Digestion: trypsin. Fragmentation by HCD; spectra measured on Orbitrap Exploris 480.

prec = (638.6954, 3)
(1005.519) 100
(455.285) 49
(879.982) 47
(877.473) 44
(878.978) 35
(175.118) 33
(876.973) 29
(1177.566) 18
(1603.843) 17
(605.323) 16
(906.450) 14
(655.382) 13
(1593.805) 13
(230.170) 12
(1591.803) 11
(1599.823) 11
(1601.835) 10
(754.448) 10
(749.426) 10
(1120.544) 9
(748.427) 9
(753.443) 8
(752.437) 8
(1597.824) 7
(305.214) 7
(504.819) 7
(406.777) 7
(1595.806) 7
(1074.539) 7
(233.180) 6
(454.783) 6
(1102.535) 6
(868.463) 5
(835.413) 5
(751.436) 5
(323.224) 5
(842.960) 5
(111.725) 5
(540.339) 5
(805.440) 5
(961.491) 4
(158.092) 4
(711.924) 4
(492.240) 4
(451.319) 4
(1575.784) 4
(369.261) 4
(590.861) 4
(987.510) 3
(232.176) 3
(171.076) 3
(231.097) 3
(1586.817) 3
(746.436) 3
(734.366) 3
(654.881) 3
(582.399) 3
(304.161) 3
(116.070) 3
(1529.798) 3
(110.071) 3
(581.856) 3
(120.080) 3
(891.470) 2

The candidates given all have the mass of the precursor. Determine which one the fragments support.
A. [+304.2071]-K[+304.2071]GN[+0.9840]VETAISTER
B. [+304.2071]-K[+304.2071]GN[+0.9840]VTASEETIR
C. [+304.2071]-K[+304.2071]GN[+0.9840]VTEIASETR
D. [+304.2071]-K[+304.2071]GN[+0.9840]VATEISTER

Answer: D
Per candidate, the matched b and y ions number 13 for A, 10 for B, 10 for C and 17 for D.

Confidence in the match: near certain
Fragment matches:
158.092	y1-NH3
175.118	y1
231.097	internal-TE
304.161	y2
305.214	cleaved tag
369.261	b1²⁺
455.285	b3²⁺
492.240	y4
504.819	b4²⁺
540.339	b5²⁺
581.856	b6-H2O²⁺
590.861	b6²⁺
605.323	y5
655.382	b7²⁺
711.924	b8²⁺
734.366	y6
746.436	b9-H2O²⁺
835.413	y7
906.450	y8
987.510	y9-H2O
1005.519	y9
1102.535	y10-H2O
1120.544	y10
1177.566	y11